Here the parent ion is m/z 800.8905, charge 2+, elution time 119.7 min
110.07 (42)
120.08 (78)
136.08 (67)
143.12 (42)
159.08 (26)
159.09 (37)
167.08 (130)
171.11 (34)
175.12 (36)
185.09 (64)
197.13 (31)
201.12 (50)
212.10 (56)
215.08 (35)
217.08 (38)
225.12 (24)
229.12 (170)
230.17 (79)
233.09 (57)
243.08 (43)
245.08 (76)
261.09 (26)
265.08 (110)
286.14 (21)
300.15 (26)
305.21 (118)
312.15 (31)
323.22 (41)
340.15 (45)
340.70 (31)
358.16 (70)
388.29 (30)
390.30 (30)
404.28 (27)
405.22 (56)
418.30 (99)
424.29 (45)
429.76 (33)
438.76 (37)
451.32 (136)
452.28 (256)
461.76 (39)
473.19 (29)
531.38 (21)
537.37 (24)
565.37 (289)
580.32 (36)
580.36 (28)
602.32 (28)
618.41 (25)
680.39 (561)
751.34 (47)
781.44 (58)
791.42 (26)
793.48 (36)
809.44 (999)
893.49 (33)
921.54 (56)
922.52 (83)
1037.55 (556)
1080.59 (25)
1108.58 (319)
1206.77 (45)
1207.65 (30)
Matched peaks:
265.08	y_2 +MD
452.28	b_1 +[TMTpro]-F
565.37	b_2 +L
680.39	b_3 +D
809.44	b_4 +E
922.52	b_5 +L
1037.55	b_6 +D
1108.58	b_7 +A
1207.65	b_8 +V
791.42	b_4-18
424.29	a_1
537.37	a_2
781.44	a_4
1080.59	a_7
143.12	internal AV-28
171.11	internal AV
201.12	internal LD-28
217.08	internal DE-28
229.12	internal LD
233.09	internal EM-28
243.08	internal EM-18
245.08	internal DE
261.09	internal EM
286.14	internal DAV
300.15	internal LDA
340.15	internal LDE-18
358.16	internal LDE
473.19	internal DELD
120.08	imm F
305.21	intact tag
Putative IDs:
- [TMTpro]-FLDELDAVEMD, probability 99%
PTMs: a TMTpro tag on the N-terminus
Formula: C64[13C]7H110N12[15N]2O25S
Mass error: +0.1 ppm
Share of listed intensity explained: 73%
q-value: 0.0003
Species: Mus musculus
Observed mass: 1599.766 Da
Order not shown by the fragments: M10-D11

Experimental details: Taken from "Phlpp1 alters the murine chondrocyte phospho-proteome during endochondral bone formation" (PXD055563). Biological source: Mus musculus. Recorded for this sample: material: chondrocytes; extract: total protein (unenriched); fraction: 04. Protease for the digest: trypsin. For these measurements the instrument was Orbitrap Fusion Lumos.